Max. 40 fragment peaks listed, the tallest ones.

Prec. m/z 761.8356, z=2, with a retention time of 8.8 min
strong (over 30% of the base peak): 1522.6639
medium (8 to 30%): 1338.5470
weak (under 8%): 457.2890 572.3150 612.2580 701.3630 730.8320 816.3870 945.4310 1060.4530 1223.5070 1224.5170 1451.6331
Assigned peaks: 457.2890 [y4], 572.3150 [y5], 701.3630 [y6], 816.3870 [y7], 945.4310 [y8], 1060.4530 [y9], 1223.5070 [y10], 612.2580 [y10²⁺], 1338.5470 [y11], 1451.6331 [y12], 1522.6639 [prec]
Top candidate: AIDYDEDEDGRPK 99%
Formula: C63H95N17O27
Monoisotopic mass: 1521.6583 Da
Error: -1.1 ppm
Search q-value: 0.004
Measured neutral mass: 1521.657 Da
Order taken from the database: G10-K13

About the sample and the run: The material is from Sus scrofa domesticus. Recorded for this sample: material: wound fluid from dressing; time: 24 hours post infection (day 1); extract: endogenous peptides (30 kDa filtrate). The protease used was trypsin. MS used: timsTOF HT.